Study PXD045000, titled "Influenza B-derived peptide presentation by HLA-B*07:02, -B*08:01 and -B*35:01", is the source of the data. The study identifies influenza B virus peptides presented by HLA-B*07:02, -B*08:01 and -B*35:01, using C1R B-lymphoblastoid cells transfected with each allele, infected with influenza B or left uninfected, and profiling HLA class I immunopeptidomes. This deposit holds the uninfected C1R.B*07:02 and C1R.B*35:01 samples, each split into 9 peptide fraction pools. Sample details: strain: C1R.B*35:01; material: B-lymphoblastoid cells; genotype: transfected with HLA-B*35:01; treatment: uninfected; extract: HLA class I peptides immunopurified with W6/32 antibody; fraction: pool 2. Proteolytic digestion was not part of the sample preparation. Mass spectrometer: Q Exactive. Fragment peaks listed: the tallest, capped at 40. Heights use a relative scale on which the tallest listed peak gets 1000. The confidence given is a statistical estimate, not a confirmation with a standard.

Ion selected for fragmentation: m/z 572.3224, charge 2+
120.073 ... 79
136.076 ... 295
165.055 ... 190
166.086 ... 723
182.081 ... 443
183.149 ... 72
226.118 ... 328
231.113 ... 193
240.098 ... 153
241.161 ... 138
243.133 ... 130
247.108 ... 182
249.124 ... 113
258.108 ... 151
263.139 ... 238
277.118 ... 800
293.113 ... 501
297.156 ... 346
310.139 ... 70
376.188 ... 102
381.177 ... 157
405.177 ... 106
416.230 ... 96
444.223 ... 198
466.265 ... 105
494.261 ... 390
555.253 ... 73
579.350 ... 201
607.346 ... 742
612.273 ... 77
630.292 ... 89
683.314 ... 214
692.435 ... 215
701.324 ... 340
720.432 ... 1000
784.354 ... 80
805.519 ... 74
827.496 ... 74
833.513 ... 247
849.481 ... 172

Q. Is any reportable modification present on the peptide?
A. No, none to report.

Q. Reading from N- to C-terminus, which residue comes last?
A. Y, tyrosine.

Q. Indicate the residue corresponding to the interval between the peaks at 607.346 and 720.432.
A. Between the peaks lies a gap of 113.086, matching leucine or isoleucine (L/I), for which the residue mass is 113.084.

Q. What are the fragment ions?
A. y_1 +Y = 182.081; b_5 = 494.261; b_6 +L = 607.346; b_7 +I = 720.432; b_8 +I = 833.513; y_2-H2O = 293.113; a_2 = 183.149; a_5 = 466.265; a_6 = 579.350; a_7 = 692.435; a_8 = 805.519; PPD internal = 310.139; PPDA internal = 381.177; Y immonium = 136.076

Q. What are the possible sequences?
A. LPPDALIIEY, 0.99

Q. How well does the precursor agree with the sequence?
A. The expected m/z is 572.3184, making the error +6.9 ppm.

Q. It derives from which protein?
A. Inactive histone-lysine N-methyltransferase 2E (KMT2E, Q8IZD2), residues 349 to 358.